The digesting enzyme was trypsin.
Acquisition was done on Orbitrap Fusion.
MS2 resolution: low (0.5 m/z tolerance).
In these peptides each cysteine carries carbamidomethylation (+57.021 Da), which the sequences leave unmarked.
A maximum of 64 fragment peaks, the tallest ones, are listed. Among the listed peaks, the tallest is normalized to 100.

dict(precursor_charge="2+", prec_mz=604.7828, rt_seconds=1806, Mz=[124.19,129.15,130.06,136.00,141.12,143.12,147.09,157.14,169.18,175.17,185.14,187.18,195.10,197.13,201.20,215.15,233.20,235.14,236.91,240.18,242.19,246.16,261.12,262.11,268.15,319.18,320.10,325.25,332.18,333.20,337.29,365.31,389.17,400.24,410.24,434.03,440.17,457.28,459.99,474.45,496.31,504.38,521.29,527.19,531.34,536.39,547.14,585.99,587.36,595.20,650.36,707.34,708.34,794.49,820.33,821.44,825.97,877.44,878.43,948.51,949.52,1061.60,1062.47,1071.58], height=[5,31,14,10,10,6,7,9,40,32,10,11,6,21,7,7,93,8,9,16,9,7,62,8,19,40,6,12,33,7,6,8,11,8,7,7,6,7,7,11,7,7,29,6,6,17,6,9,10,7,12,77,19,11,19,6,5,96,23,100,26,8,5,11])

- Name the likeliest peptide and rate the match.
  * M[+15.9949]LAGLGESDSGR: 0.99

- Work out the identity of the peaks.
  157.14 y1-H2O | 175.17 y1 | 215.15 y2-NH3 | 233.20 a2 | 261.12 b2 | 319.18 y3 | 332.18 b3 | 389.17 b4 | 521.29 y5 | 650.36 y6 | 707.34 y7 | 708.34 y7 M+1 | 820.33 y8 | 821.44 y8 M+1 | 877.44 y9 | 878.43 y9 M+1 | 948.51 y10 | 949.52 y10 M+1 | 1061.60 y11 | 1062.47 y11 M+1

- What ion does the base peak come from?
  At m/z 948.51: y10, corresponding to the last 10 residues (AGLGESDSGR), charge 1+.

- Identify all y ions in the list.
  y1, y3, y5, y6, y7, y8, y9, y10 and y11.

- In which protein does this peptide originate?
  DNA repair protein RecN (recN, I7G3I8), residues 559 to 570.

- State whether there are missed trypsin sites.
  No site was missed.